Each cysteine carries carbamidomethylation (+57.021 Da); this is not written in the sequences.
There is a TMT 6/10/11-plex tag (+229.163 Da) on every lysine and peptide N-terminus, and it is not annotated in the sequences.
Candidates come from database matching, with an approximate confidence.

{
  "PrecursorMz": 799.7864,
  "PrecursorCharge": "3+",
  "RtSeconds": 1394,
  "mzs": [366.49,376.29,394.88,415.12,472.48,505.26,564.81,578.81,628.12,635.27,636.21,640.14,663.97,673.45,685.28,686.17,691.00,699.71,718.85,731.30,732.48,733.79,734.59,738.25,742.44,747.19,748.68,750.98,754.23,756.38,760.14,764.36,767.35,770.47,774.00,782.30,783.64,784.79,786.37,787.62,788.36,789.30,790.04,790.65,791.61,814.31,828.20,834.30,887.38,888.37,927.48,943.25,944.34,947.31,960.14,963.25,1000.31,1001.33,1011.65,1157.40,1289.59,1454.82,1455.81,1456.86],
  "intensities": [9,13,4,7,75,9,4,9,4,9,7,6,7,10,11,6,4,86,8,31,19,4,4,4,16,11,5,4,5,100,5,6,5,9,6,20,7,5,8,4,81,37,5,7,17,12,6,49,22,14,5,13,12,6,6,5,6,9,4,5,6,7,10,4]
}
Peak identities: 376.29 (y1), 505.26 (y2), 731.30 (y4), 366.49 (y4++), 788.36 (y5), 394.88 (y5++), 887.38 (y6), 564.81 (y8++), 1454.82 (y12), 628.12 (b3), 828.20 (b5), 943.25 (b6), 472.48 (b6++), 578.81 (b9++), 635.27 (b10++), 756.38 (b12++), 834.30 (b14++), 1011.65 (b17++), 770.47 (y5-H2O), 718.85 (y12-H2O++), 699.71 (y11++ or b11++), 747.19 (b12-H2O++ or b12-NH3++), 732.48 (y4 isotope), 789.30 (y5 isotope), 888.37 (y6 isotope)
Proposed peptide: RELAEN(deam)GGVLQLVGPEEK
Reliability: probable
Formula: C99[13C]8H179N25[15N]2O34; Calculated mass: 2396.3317 Da; Matched intensity: 69%; Cleavages seen: 10 of 17; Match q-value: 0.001; Protein: NHS-like protein 3 (NHSL3, Q9P206); Position in protein: 1005-1022; Organism: Homo sapiens; Measured neutral mass: 2396.337 Da

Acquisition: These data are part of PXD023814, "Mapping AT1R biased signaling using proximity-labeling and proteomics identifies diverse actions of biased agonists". organism=Homo sapiens. Sample conditions: material: cells (streptavidin-enriched proximity-labeled proteins); genotype: doxycycline-inducible AT1R-APEX overexpression; extract: biotin-streptavidin enrichment; method: TMT multiplexed labeling, Orbitrap. Enzyme: trypsin. Dissociation method: CID. Fragment m/z values are accurate only to about 0.5.